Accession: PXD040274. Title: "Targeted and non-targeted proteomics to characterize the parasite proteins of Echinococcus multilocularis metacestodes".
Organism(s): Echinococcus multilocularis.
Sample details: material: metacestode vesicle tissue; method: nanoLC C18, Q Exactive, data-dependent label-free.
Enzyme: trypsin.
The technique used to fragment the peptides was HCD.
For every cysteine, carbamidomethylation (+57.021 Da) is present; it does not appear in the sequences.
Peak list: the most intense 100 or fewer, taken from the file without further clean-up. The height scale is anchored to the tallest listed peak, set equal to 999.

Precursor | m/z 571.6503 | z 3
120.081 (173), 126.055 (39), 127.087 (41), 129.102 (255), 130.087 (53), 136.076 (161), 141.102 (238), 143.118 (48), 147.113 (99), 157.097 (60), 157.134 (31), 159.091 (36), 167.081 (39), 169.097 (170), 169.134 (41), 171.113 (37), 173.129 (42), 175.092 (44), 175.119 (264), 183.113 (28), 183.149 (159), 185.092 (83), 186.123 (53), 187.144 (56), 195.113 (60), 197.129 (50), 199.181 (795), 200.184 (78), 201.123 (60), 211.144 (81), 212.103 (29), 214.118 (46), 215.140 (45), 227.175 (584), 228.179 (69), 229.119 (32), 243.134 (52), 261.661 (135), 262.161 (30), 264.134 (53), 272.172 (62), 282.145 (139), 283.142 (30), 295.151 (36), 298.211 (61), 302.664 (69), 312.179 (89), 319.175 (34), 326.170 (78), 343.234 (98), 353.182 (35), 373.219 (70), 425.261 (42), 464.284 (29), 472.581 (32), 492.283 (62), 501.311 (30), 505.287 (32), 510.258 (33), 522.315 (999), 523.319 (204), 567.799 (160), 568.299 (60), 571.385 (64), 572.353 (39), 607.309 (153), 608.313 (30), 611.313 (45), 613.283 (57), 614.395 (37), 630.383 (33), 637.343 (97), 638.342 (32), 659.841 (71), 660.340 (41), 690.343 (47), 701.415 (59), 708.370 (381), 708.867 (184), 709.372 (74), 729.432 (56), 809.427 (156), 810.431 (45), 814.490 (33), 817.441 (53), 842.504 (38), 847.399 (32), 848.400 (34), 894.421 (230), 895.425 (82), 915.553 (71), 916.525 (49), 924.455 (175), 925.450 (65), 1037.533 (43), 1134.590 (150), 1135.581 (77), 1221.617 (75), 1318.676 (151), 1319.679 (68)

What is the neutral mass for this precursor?
Multiplying (m/z − 1.00728) by 3 gives a neutral mass of 1711.929 Da.

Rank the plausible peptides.
LLAPPSPIDTADPIHR
Posterior probability: 0.99

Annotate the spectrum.
141.102: int(AP-CO), 157.097: int(PS-CO), 167.081: int(PS-H2O), 169.097: int(AP), 175.119: y1, 183.149: int(PI-CO), 185.092: int(PS), 195.113: int(PP), 199.181: a2, 200.184: a2 isotope, 201.123: int(ID-CO), 211.144: int(PI), 227.175: b2, 228.179: b2 isotope, 229.119: int(ID), 261.661: y4++, 262.161: y4++ isotope, 264.134: int(PPS-H2O), 282.145: int(PPS), 295.151: y2-NH3, 298.211: b3, 312.179: y2, 319.175: y5++, 326.170: int(PID), 353.182: int(APPS), 425.261: y3, 472.581: y13+++, 492.283: int(PPSPI), 505.287: y4-NH3, 510.258: int(PSPID), 522.315: y4, 523.319: y4 isotope, 567.799: y10++, 568.299: y10++ isotope, 607.309: int(PPSPID), 608.313: int(PPSPID) isotope, 611.313: y11++, 613.283: int(PIDTAD), 637.343: y5, 638.342: y5 isotope, 659.841: y12++, 660.340: y12++ isotope, 809.427: y7, 810.431: y7 isotope, 924.455: y8, 925.450: y8 isotope, 1037.533: y9, 1134.590: y10, 1221.617: y11, 1318.676: y12, 1319.679: y12 isotope